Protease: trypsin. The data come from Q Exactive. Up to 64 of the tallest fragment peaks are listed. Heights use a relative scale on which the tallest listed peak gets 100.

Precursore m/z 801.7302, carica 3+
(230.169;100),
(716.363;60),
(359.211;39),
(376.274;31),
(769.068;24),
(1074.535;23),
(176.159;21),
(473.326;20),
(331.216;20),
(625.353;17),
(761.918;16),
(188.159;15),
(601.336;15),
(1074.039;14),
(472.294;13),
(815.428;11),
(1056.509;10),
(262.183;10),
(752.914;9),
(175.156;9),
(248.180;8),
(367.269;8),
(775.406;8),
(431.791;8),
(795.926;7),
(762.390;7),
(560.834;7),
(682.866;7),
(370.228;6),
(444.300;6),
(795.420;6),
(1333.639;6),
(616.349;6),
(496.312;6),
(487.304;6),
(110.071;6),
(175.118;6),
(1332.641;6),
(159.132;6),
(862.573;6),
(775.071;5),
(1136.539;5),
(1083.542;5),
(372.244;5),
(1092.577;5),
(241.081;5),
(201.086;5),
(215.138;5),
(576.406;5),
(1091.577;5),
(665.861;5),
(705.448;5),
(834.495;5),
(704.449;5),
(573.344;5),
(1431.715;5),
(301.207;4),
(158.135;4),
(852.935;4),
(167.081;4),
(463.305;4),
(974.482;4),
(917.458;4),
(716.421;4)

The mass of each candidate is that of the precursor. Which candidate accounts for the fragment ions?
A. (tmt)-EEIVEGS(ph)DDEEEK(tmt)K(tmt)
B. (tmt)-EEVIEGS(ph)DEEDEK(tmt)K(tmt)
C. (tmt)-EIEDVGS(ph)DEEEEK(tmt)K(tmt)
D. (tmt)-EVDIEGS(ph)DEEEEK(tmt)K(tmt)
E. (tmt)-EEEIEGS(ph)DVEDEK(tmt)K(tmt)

Answer: C, (tmt)-EIEDVGS(ph)DEEEEK(tmt)K(tmt). b and y ions matched in the spectrum: 8 for A, 5 for B, 13 for C, 10 for D and 5 for E.

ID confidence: 99%
Peak identities: 230.169: tag ion, 331.216: a1, 359.211: b1, 367.269: y2²⁺, 376.274: y1, 431.791: y3²⁺, 444.300: a2, 472.294: b2, 487.304: y4-H2O²⁺, 496.312: y4²⁺, 560.834: y5²⁺, 573.344: a3, 601.336: b3, 616.349: y6-H2O²⁺, 625.353: y6²⁺, 682.866: y7²⁺, 716.363: b4, 769.068: p-H3PO4³⁺, 795.420: y10-H3PO4²⁺, 795.926: y10-H3PO4²⁺ M+1, 815.428: b5, 852.935: y11-H3PO4²⁺, 862.573: y3, 917.458: y12-H3PO4²⁺, 1056.509: b8-H3PO4